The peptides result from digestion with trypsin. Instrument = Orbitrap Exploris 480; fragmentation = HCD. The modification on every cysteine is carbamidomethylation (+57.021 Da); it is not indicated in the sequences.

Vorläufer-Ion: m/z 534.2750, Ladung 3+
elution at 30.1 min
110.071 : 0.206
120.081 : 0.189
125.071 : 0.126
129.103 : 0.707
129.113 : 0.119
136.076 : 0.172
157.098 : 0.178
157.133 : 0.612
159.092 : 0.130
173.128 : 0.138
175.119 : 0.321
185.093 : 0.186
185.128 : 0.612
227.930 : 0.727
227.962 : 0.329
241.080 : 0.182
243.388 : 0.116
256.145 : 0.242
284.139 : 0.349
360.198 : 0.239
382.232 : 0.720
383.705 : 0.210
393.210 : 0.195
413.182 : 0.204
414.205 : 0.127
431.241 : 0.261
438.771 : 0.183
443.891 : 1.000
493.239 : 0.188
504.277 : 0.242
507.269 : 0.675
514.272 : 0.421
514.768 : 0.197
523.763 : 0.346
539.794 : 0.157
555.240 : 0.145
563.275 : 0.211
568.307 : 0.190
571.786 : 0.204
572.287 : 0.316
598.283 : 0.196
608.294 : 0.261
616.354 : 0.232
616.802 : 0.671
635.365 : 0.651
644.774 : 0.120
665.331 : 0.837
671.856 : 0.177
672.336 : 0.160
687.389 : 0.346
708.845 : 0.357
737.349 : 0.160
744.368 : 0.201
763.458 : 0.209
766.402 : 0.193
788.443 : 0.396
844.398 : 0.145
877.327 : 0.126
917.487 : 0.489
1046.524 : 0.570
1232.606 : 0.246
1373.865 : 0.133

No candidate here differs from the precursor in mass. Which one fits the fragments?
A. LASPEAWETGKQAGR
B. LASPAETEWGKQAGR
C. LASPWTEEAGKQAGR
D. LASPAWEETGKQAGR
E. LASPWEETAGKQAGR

(E)

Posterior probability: 0.99
Fragment matches: Imm-R = 129.113, a2 = 157.133, Imm-W = 159.092, y1 = 175.119, b2 = 185.128, internal-PWE = 413.182, y4-NH3 = 414.205, y4 = 431.241, y12(3+) = 443.891, y10-H2O(2+) = 514.768, y10(2+) = 523.763, y11-NH3(2+) = 608.294, y6 = 616.354, y11(2+) = 616.802, y12(2+) = 665.331, y7 = 687.389, y13(2+) = 708.845, y14(2+) = 744.368, y8 = 788.443, y9 = 917.487, y10 = 1046.524, y11 = 1232.606